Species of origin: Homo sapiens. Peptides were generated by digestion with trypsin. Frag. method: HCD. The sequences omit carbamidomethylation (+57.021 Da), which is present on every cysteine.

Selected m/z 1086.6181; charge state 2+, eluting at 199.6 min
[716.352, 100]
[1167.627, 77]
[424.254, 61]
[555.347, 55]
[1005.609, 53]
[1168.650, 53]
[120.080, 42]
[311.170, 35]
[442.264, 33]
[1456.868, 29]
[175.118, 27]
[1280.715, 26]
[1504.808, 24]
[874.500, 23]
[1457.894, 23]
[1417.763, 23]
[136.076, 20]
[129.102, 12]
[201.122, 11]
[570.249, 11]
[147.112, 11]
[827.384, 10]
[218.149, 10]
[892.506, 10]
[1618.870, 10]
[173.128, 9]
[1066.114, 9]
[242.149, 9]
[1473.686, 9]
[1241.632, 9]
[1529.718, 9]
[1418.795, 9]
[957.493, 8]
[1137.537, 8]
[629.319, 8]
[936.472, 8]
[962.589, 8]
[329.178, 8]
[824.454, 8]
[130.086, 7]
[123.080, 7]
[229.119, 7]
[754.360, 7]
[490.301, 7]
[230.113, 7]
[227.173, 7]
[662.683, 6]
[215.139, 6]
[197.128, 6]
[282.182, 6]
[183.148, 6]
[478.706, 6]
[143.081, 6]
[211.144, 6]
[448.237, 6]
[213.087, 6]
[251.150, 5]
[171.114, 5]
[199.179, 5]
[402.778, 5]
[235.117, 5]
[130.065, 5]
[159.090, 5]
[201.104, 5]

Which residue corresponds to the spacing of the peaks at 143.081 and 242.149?
The spacing of 99.068 matches valine (V), whose residue mass is 99.068.

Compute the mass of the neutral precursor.
Subtract 1.00728 from the m/z and multiply the result by 2: 2171.222 Da.

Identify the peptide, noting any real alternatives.
[+43.0058]-VVSLLLSHLPLLQPGNTEAK, almost certain, 99%

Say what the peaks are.
m/z 147.112: y1
m/z 218.149: y2
m/z 448.237: y4
m/z 716.352: y7
m/z 957.493: y9
m/z 1167.627: y11
m/z 1280.715: y12
m/z 1417.763: y13
m/z 1504.808: y14
m/z 143.081: b1
m/z 242.149: b2
m/z 329.178: b3
m/z 442.264: b4
m/z 555.347: b5
m/z 1005.609: b9
m/z 1456.868: b13
m/z 129.102: y1-H2O
m/z 130.086: y1-NH3
m/z 201.122: y2-NH3
m/z 827.384: y8-NH3
m/z 311.170: b3-H2O
m/z 424.254: b4-H2O
m/z 874.500: b8-H2O
m/z 183.148: int(LP-CO)
m/z 199.179: int(LL-CO)
m/z 211.144: int(LP)
m/z 227.173: int(LL)
m/z 251.150: int(HL)
m/z 570.249: int(PGNTEA)

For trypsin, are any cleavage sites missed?
Zero missed sites.

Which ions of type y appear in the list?
y1, y2, y4, y7, y9, y11, y12, y13 and y14.

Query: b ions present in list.
b1, b2, b3, b4, b5, b9 and b13.

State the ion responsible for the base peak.
m/z 716.352 = y7; the last 7 residues (PGNTEAK), charge 1+.